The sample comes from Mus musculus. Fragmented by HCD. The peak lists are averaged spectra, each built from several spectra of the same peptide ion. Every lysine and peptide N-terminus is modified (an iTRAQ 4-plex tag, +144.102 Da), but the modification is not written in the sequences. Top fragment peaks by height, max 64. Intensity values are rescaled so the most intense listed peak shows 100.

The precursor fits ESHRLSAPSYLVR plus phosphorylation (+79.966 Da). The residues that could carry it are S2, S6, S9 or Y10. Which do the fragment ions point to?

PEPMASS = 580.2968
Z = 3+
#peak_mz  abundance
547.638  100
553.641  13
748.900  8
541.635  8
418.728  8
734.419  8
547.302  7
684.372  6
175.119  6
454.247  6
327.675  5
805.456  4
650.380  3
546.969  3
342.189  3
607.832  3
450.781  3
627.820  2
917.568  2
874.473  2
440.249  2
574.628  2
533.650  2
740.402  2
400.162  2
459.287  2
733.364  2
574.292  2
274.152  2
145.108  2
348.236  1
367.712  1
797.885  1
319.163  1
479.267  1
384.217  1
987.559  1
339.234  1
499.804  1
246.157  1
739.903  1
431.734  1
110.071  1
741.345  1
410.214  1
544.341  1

The site of modification is S6; the peptide is ESHRLS(+79.97)APSYLVR. The assignment to S6 agrees with y6(2+) at 367.712, y6 at 734.419 and y7 at 805.456, while the assignment to S9 does not. The fragment evidence, b4(2+) at 327.675 and b5(2+) at 384.217, agrees with S6 but not with S2. Fits S6, not Y10: y6(2+) at 367.712, y6 at 734.419 and y7 at 805.456.

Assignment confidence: very strong, 99%
Peak labels:
175.119 → y1 +R
734.419 → y6
367.712 → y6(2+)
805.456 → y7 +A
274.152 → b1 +E
327.675 → b4(2+) +SHR
384.217 → b5(2+) +L
874.473 → y8-H3PO4
987.559 → y9-H3PO4
319.163 → b4-NH3(2+)
418.728 → b6-H3PO4(2+)
454.247 → b7-H3PO4(2+)
627.820 → b10-H3PO4(2+)
246.157 → a1
547.638 → prec-H3PO4(3+)
574.292 → prec-H2O(3+)
110.071 → imm. H
145.108 → whole tag
574.628 → prec-H2O(3+) iso1